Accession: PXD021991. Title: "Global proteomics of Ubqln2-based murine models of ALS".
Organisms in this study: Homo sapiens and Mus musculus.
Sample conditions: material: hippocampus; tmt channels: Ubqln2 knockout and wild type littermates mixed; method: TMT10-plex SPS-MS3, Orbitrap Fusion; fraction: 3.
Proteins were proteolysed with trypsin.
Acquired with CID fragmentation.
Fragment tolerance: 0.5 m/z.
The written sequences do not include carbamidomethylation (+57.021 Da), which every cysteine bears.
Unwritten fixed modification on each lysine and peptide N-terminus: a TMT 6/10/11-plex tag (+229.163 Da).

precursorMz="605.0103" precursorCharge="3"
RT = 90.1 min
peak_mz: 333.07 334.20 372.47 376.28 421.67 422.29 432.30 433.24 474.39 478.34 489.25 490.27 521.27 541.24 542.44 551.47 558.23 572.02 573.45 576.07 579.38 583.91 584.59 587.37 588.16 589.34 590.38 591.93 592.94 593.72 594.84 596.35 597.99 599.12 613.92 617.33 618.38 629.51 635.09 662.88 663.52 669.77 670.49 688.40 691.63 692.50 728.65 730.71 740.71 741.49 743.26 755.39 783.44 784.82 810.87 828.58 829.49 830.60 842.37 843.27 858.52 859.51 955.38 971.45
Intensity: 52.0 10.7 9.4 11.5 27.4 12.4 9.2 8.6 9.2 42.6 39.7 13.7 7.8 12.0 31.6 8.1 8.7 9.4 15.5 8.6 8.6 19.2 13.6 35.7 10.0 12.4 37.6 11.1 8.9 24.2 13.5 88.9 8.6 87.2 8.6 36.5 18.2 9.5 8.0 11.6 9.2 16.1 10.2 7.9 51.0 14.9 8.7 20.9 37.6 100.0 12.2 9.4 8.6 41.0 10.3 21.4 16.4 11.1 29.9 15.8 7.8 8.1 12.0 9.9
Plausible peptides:
#1 EANQAVIQLQGVSAR (99%)
Mods: only the fixed ones
Mass error: +1.9 ppm
Matched intensity: 36%
Cleavages seen: 9 of 14
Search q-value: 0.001
From protein: Kelch-like protein 26 (Klhl26, Q8BGY4)
Order not shown by the fragments: E1-A5, A14-R15
Fragment matches:
m/z 333.07: y3
m/z 432.30: y4
m/z 489.25: y5
m/z 617.33: y6
m/z 858.52: y8
m/z 971.45: y9
m/z 743.26: b5
m/z 842.37: b6
m/z 955.38: b7
m/z 478.34: b7^2
m/z 542.44: b8^2
m/z 662.88: b10^2
m/z 691.63: b11^2
m/z 740.71: b12^2
m/z 784.82: b13^2
m/z 490.27: y5+i
m/z 618.38: y6+i
m/z 843.27: b6+i